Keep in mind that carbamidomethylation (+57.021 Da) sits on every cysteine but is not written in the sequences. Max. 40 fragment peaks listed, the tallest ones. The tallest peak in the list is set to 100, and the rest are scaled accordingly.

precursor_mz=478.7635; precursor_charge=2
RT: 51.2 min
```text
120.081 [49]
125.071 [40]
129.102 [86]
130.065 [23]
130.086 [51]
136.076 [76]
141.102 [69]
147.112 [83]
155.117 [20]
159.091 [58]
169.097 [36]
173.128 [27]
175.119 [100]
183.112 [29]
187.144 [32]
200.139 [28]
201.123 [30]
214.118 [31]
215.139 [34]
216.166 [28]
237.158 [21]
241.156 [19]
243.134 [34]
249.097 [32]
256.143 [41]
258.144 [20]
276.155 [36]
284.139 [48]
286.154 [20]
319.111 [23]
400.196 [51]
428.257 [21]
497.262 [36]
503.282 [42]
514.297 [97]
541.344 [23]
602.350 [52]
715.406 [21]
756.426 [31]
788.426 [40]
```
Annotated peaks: {"y1-H2O": 129.10, "y1": 147.11, "a2": 141.10, "imm. W": 159.09, "y5": 602.35, "y1-NH3": 130.09, "internal WVN": 400.20, "y4": 503.28, "y6": 788.43, "y2": 276.16, "b2": 169.10, "y2-H2O": 258.14}
Best hit: APWVNIEK
Confidence: 0.99
Mods: none
Formula: C45H69N11O12
Calculated mass: 955.5127 Da
Bonds covered: 5 of 7
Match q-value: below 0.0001
Neutral mass: 955.512 Da

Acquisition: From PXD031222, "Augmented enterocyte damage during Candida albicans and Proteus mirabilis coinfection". The study's record names Candida albicans and Proteus mirabilis HI4320. The sample: strain: HI4320; medium: KBM cell culture medium; treatment: none (unconditioned medium); time: 5 h. The proteins had been digested by trypsin. Data were collected on Q Exactive HF.